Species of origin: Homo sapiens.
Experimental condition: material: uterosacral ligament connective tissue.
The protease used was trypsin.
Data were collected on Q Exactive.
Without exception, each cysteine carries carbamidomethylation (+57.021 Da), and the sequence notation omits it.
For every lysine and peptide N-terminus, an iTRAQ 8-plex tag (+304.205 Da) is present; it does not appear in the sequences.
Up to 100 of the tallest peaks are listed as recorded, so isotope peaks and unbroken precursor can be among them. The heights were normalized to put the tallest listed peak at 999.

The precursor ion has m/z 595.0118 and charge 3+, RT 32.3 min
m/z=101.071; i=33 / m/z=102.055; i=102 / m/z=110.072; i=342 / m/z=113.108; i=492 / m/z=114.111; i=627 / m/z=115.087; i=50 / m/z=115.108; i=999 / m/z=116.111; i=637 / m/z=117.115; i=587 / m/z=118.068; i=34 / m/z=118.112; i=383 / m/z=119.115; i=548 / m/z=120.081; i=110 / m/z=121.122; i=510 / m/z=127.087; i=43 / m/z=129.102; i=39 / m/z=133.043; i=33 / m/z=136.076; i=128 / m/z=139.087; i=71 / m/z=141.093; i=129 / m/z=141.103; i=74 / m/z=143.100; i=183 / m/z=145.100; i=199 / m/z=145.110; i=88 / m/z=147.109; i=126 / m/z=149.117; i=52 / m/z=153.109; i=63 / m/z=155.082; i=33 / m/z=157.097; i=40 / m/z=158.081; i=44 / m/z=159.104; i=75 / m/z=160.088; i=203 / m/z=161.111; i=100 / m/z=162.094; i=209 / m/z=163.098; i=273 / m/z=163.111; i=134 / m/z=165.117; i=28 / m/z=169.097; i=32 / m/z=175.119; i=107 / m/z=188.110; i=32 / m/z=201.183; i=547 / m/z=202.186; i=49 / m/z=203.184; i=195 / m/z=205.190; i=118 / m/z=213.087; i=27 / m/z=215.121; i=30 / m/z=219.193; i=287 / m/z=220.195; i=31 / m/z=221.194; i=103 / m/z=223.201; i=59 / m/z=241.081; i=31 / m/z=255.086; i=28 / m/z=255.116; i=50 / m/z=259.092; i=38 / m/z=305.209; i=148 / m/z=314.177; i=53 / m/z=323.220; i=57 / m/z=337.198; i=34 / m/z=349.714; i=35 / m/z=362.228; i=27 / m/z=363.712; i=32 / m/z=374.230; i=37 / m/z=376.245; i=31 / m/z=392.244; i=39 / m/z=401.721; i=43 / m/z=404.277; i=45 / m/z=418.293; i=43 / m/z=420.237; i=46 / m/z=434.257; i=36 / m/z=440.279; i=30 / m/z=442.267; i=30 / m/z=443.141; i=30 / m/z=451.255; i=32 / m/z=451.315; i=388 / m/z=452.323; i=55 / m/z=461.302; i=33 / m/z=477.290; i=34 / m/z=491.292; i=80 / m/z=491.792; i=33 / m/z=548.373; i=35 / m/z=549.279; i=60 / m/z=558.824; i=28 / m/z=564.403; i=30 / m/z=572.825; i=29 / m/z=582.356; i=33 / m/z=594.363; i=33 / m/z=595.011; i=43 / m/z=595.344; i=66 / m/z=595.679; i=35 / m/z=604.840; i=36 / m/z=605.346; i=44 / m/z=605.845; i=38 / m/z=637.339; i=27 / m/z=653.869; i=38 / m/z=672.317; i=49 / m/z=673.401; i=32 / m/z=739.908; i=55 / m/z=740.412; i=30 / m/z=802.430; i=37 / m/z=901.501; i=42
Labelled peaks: -
Putative peptide: none found
Neutral mass: 1782.014 Da